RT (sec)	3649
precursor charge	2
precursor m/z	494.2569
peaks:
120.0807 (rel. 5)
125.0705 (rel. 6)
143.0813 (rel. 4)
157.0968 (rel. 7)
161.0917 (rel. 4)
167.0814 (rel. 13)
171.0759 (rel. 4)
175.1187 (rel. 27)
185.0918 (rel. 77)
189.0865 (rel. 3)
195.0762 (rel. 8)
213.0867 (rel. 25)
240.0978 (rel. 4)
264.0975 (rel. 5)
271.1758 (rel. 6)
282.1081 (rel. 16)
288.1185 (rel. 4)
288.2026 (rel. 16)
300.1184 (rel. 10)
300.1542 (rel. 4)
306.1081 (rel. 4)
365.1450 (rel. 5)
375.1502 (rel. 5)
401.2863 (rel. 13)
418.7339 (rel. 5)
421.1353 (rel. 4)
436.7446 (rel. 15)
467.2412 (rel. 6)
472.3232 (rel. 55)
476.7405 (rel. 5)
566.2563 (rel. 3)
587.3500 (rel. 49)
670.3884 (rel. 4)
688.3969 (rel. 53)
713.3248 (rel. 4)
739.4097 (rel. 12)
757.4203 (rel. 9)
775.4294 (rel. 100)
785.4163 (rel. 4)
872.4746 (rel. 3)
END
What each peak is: 175.1187 [y1 +R]; 288.2026 [y2 +L]; 401.2863 [y3 +L]; 472.3232 [y4 +A]; 587.3500 [y5 +D]; 688.3969 [y6 +T]; 775.4294 [y7 +S]; 872.4746 [y8 +P]; 436.7446 [y8 2+]; 213.0867 [b2 +DP]; 300.1184 [b3 +S]; 271.1758 [y2-NH3]; 670.3884 [y6-H2O]; 757.4203 [y7-H2O]; 195.0762 [b2-H2O]; 282.1081 [b3-H2O]; 185.0918 [a2]; 161.0917 [ST-CO internal]; 171.0759 [ST-H2O internal]; 189.0865 [ST internal]; 288.1185 [TDA internal]; 300.1542 [DAL internal]; 375.1502 [STDA internal]
Candidates, best first:
1. DPSTDALLR: 99%
Mods: none
Calculated mass: 986.5033 Da
Explained intensity: 84%
Backbone bonds with an ion: 8 of 8
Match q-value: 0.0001
Protein's organism: Marchantia polymorpha

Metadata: Biological source: Marchantia polymorpha. Digested with trypsin. MS/MS on Orbitrap Exploris 480, fragmentation by HCD.